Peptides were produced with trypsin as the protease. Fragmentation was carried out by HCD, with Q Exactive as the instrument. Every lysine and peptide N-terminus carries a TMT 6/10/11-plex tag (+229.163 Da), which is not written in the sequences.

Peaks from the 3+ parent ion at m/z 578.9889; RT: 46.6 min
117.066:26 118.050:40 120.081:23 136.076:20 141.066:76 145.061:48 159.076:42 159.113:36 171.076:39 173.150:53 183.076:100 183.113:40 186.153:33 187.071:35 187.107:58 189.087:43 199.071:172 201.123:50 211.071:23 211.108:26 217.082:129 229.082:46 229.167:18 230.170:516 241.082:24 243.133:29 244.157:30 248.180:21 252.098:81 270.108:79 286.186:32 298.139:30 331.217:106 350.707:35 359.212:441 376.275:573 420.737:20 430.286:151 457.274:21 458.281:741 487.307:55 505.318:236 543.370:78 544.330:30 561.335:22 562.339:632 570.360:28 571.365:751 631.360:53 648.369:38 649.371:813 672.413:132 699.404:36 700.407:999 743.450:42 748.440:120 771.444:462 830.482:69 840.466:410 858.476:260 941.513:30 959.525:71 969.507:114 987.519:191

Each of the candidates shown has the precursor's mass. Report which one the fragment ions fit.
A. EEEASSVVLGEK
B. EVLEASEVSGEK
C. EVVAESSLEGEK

Select B (EVLEASEVSGEK).

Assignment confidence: 99%
Assignments:
y1 +K	376.275
y2 +E	505.318
y3 +G	562.339
y4 +S	649.371
y5 +V	748.440
b1 +E	359.212
b2 +V	458.281
b3 +L	571.365
b4 +E	700.407
b5 +A	771.444
b6 +S	858.476
b7 +E	987.519
y2-H2O	487.307
y2-H2O++	244.157
y3-H2O	544.330
y4-H2O	631.360
b6-H2O	840.466
b7-H2O	969.507
a1	331.217
a2	430.286
a3	543.370
a4	672.413
a5	743.450
a6	830.482
a7	959.525
internal SG-CO	117.066
internal AS-H2O	141.066
internal SG	145.061
internal AS	159.076
internal VS-CO	159.113
internal GE	187.071
internal VS	187.107
internal SE-CO	189.087
internal SE-H2O	199.071
internal SE	217.082
internal LE	243.133
whole tag	230.170